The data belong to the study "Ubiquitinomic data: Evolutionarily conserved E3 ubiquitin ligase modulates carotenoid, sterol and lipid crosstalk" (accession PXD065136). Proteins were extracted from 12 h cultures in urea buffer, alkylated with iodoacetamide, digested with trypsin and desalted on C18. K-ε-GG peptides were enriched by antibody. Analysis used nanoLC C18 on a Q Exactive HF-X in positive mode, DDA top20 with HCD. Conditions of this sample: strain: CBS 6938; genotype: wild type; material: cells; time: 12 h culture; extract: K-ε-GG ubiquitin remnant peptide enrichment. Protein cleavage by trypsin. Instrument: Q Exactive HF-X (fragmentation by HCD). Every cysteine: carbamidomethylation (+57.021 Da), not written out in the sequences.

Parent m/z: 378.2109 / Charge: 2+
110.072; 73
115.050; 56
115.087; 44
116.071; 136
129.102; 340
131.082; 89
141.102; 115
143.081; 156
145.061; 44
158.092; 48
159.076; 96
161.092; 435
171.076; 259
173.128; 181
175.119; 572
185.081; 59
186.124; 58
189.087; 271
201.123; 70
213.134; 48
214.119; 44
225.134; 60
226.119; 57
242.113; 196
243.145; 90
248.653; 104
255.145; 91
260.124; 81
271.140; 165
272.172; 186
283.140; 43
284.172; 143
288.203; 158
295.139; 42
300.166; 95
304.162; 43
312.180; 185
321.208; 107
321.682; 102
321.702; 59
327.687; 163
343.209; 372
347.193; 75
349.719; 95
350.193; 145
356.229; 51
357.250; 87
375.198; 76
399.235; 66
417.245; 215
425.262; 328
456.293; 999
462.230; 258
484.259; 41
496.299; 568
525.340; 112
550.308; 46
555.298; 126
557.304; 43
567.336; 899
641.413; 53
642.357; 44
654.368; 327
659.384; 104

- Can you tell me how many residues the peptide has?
  Residue count: 7.

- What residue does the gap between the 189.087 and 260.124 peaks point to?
  Subtraction gives 71.037, which matches the residue mass of alanine (A) (71.037).

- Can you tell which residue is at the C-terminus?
  That is arginine (R).

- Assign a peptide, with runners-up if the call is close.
  TSAALHR
Confidence in the match: confident

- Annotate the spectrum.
  y1 (175.119), y2 (312.180), y3 (425.262), y4 (496.299), y4^2+ (248.653), y5 (567.336), y5^2+ (284.172), y6 (654.368), y6^2+ (327.687), b2 (189.087), b3 (260.124), y1-NH3 (158.092), y5-NH3 (550.308), b2-H2O (171.076), b3-H2O (242.113), a2 (161.092), internal AA-CO (115.087), internal SA-CO (131.082), internal AA (143.081), internal SA (159.076), immonium H (110.072)